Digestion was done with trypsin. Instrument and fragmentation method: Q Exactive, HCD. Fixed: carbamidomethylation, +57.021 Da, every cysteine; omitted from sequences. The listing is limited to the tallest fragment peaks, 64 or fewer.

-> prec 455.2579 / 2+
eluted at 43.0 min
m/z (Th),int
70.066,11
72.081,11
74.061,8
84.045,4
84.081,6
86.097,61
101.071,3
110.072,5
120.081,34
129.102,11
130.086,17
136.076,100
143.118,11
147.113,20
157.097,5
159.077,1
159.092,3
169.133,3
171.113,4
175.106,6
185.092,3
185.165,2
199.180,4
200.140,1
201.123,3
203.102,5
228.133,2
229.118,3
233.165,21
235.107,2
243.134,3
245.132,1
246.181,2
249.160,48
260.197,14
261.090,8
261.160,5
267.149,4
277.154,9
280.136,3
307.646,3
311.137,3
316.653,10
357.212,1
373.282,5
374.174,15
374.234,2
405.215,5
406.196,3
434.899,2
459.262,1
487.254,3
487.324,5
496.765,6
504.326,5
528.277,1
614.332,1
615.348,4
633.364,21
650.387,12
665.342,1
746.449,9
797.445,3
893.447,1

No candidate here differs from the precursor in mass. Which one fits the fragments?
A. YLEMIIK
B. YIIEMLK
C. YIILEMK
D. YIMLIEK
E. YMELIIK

A; YLEMIIK. Matched fragment ions of the b and y series: 8 for A, 5 for B, 4 for C, 4 for D and 4 for E.

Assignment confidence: confident, 99%
Ions assigned: 84.045 [imm. E-18]; 84.081 [imm. K-17]; 86.097 [imm. L/I]; 129.102 [y1-18]; 130.086 [y1-17]; 136.076 [imm. Y]; 147.113 [y1]; 243.134 [int LE]; 245.132 [int MI]; 249.160 [a2]; 260.197 [y2]; 261.090 [int EM]; 277.154 [b2]; 373.282 [y3]; 374.174 [int LEM]; 406.196 [b3]; 504.326 [y4]; 615.348 [y5-18]; 633.364 [y5]; 746.449 [y6]